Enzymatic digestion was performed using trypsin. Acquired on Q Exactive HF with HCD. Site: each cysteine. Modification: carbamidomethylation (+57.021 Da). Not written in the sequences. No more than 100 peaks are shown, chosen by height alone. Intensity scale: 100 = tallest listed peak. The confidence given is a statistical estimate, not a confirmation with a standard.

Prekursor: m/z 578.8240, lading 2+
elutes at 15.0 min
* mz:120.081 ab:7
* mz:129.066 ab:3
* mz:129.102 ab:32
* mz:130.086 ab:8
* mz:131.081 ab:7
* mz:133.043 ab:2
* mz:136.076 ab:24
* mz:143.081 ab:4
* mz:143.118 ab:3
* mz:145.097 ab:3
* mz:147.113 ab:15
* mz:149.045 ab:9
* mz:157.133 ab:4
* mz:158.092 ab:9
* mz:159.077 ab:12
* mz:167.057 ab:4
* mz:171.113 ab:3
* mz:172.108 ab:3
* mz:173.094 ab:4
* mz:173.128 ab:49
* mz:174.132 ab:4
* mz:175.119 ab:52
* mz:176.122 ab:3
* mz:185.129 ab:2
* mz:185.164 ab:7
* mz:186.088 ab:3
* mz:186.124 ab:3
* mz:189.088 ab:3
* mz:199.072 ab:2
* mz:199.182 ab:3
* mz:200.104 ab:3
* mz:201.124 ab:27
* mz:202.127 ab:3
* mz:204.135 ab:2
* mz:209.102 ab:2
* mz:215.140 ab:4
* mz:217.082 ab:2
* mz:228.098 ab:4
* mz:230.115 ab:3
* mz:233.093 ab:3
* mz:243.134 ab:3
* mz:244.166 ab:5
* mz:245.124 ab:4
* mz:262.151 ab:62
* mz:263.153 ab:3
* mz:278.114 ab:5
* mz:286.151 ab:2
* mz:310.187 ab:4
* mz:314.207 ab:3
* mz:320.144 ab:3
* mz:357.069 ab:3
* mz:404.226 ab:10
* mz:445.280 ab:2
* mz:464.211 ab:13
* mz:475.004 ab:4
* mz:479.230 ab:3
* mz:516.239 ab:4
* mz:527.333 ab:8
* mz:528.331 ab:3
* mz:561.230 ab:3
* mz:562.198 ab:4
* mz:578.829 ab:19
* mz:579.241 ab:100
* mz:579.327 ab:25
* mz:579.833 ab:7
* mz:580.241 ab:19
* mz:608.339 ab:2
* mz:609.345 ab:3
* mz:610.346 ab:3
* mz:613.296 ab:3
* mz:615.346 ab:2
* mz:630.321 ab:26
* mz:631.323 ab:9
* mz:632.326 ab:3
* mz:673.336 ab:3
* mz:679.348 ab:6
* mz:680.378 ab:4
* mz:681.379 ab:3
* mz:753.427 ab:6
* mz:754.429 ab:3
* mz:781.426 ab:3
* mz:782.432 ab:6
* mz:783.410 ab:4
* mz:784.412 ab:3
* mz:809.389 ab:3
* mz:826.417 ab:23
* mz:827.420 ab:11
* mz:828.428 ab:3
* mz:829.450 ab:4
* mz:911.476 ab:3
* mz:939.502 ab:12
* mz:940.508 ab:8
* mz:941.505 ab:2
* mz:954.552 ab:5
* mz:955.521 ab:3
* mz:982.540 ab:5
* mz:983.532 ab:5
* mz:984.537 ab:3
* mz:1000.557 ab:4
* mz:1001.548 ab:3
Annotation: 175.119 [y1 +R]; 404.226 [y3 +TQ]; 630.321 [y5 +PE]; 201.124 [b2 +SL]; 314.207 [b3 +I]; 527.333 [b5 +GR]; 753.427 [b7 +PE]; 982.540 [b9 +TQ]; 158.092 [y1-NH3]; 286.151 [y2-NH3]; 516.239 [y4-NH3]; 613.296 [y5-NH3]; 826.417 [y7-NH3]; 939.502 [y8-NH3]; 173.128 [a2]; 578.829 [parent^2]; 174.132 [a2+i]; 176.122 [y1+i]; 202.127 [b2+i]; 528.331 [b5+i]; 579.327 [parent^2+i]; 579.833 [parent^2+2i]; 631.323 [y5+i]; 632.326 [y5+2i]; 754.429 [b7+i]; 827.420 [y7-NH3+i]; 828.428 [y7-NH3+2i]; 940.508 [y8-NH3+i]; 941.505 [y8-NH3+2i]
Best hit: SLIGRPETQR
Confidence: 99%
Also possible: none found
Molecular formula: C48H85N17O16
Theoretical neutral mass: 1155.6360 Da
Precursor mass error: -2.2 ppm
Matched intensity: 40%
Cleavages seen: 5 of 9
Neutral mass: 1155.633 Da
Order not shown by the fragments: S1-L2, G4-R5, P6-E7, T8-Q9